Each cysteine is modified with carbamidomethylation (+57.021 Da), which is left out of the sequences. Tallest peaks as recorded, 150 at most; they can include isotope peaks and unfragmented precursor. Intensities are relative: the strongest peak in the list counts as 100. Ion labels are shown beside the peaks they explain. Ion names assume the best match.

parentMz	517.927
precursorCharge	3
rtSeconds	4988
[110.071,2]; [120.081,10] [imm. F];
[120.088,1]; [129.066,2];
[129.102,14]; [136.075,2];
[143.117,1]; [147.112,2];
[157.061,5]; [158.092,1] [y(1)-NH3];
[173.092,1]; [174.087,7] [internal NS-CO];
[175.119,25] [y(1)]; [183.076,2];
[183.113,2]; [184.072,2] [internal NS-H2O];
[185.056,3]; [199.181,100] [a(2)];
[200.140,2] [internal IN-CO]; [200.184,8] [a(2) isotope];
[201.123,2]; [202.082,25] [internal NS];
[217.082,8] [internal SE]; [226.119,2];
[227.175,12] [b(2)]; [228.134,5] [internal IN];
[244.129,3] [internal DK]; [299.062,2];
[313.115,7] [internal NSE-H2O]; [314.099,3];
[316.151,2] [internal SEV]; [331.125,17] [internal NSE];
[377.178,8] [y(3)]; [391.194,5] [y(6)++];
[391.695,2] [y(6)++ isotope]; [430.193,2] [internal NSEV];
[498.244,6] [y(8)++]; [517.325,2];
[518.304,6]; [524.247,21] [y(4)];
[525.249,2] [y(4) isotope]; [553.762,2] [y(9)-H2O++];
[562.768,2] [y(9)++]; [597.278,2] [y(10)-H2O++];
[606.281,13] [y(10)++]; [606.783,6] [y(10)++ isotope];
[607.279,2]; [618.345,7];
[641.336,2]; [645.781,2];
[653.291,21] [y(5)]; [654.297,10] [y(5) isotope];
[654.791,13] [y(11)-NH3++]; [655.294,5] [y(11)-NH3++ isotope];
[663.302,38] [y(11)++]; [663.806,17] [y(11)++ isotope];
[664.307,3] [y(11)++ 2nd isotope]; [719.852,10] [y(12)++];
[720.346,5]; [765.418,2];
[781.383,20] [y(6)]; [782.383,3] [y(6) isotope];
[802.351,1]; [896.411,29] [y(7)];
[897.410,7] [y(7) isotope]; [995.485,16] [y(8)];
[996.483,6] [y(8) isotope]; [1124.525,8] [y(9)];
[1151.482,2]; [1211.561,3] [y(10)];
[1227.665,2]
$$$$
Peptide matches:
  LINSEVDKEFSDR	0.99
Formula: C66H106N18O25; Theoretical neutral mass: 1550.7577 Da; Explained intensity: 87%; Bonds covered: 11 of 12; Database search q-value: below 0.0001; Protein: ATP synthase F(0) complex subunit B2, mitochondrial (asb-2, Q19126); Protein positions: 272-284; Precursor neutral mass: 1550.759 Da

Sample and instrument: The sample comes from Caenorhabditis elegans. Sample details: material: whole animals, neuronal proteins labelled by TurboID; genotype: pan-neuronal pkc-1(A160E) gain of function; pan-neuronal TurboID; time: young adult; extract: streptavidin-enriched proteins, total peptides. Protein digestion was performed with trypsin. For these measurements the instrument was Q Exactive HF and fragmentation was done by HCD.